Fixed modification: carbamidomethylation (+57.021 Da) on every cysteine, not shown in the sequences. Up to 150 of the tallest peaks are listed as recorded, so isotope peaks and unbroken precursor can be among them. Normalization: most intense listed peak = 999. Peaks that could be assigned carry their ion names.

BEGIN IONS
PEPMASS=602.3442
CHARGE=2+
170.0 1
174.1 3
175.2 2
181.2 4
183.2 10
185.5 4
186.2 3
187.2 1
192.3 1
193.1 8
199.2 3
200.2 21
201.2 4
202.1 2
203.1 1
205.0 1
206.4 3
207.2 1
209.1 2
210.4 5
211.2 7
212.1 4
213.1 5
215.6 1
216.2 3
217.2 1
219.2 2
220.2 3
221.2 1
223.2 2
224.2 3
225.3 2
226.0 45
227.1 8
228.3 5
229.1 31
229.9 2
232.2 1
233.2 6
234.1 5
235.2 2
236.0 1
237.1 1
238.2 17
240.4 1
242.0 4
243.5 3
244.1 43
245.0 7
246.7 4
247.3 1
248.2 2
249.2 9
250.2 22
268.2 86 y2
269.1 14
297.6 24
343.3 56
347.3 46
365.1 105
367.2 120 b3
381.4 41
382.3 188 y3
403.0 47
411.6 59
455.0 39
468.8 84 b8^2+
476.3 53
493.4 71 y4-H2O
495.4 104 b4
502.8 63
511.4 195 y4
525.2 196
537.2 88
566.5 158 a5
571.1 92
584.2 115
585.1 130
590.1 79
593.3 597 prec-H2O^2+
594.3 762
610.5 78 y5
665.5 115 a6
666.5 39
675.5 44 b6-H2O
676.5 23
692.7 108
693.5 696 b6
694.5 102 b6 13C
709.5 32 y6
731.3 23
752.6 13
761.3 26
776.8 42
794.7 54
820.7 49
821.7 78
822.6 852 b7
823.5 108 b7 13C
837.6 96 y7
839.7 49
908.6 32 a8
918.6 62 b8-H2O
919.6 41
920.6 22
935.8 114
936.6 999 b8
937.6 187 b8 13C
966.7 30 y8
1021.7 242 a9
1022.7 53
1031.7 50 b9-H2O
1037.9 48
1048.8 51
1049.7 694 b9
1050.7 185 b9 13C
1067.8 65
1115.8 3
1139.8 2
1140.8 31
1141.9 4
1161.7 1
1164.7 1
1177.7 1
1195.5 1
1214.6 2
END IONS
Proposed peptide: R[Label:13C(6)15N(4)]AEQVVENIK[Label:13C(6)15N(2)]
Estimated probability: 0.99
Modifications: a heavy SILAC label on R1 and a heavy SILAC label on K10
Elemental formula: C38[13C]12H88N10[15N]6O17
Calculated mass: 1202.6738 Da
Explained intensity: 65%
Stretches of unproven order: R1-A2

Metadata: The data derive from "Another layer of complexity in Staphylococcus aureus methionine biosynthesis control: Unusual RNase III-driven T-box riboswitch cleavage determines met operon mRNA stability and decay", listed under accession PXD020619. Sample origin: Staphylococcus aureus subsp. aureus str. Newman. Digestion protease: trypsin. Low-resolution MS/MS; allow 0.5 m/z on fragment masses.